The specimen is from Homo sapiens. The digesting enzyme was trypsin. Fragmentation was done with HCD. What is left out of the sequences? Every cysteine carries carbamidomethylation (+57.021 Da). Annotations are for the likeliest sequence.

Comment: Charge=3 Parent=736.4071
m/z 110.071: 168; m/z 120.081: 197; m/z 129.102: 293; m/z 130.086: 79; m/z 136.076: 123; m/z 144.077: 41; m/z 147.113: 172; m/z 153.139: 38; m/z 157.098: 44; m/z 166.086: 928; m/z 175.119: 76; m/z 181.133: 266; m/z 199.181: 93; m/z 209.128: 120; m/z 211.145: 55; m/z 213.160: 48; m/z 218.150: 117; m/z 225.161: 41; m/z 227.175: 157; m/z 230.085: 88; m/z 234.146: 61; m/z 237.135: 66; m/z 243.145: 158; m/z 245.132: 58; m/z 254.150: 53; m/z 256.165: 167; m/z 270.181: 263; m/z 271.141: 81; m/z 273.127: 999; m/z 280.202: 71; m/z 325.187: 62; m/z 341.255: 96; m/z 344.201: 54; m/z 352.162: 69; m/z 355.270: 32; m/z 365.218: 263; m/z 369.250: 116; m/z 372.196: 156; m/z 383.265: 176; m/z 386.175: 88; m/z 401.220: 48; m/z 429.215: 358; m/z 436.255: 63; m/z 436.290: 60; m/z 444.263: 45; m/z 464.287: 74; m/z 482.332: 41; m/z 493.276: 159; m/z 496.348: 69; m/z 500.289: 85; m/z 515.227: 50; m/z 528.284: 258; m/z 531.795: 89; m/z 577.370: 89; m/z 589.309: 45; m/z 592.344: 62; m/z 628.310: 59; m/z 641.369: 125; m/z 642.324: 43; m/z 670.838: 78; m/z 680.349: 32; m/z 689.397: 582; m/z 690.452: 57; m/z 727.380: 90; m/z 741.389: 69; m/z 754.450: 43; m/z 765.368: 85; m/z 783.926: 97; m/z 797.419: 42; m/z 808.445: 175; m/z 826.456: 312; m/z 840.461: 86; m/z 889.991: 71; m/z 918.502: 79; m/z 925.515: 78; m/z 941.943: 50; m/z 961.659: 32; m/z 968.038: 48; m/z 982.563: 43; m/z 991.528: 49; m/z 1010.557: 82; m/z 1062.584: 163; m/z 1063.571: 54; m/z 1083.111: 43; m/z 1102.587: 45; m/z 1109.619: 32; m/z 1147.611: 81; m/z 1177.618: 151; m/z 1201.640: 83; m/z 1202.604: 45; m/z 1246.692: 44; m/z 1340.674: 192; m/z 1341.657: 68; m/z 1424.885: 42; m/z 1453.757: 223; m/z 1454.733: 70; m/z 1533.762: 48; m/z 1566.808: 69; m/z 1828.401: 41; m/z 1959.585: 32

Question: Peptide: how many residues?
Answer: It contains 20 residues.

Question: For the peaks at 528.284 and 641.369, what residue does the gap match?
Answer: The match is leucine or isoleucine (L/I): gap 113.085, residue mass 113.084.

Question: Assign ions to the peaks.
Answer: 110.07: immonium H; 120.08: immonium F; 129.10: y_1-H2O; 130.09: y_1-NH3; 136.08: immonium Y; 147.11: y_1; 157.10: int. VG; 199.18: int. II-CO; 213.16: int. VI; 218.15: y_2; 227.18: int. II; 237.14: int. HV; 245.13: a_2; 254.15: int. PVG; 256.17: int. VGV; 270.18: int. GVI; 273.13: b_2; 325.19: int. PVGA; 344.20: a_3; 352.16: int. DHV; 365.22: y_3; 369.25: int. VGVI; 372.20: b_3; 383.27: int. GVII; 401.22: a_4; 429.22: b_4; 436.26: y_4; 493.28: y_5; 500.29: a_5; 515.23: int. YDHV; 528.28: b_5; 531.80: y_10²⁺; 589.31: y_11²⁺; 592.34: y_6; 641.37: b_6; 670.84: y_12²⁺; 689.40: y_7; 727.38: y_13²⁺; 754.45: b_7; 783.93: y_14²⁺; 826.46: y_8; 840.46: y_15²⁺; 889.99: y_16²⁺; 918.50: y_17²⁺; 925.52: y_9; 968.04: y_18²⁺; 1062.58: y_10; 1177.62: y_11; 1340.67: y_12; 1453.76: y_13

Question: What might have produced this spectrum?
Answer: (ac)-VMVGVIILYDHVHPVGAFAK
Probability: 99%
Other candidates: none close

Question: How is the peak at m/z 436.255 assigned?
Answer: The peak at m/z 436.255 belongs to y_4, i.e. the last 4 residues (AFAK), charge 1+.

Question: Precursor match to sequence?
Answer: That is an error of +1.0 ppm, since the calculated m/z is 736.4064.

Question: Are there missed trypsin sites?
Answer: The peptide contains none.

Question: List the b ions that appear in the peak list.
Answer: b2, b3, b4, b5, b6 and b7.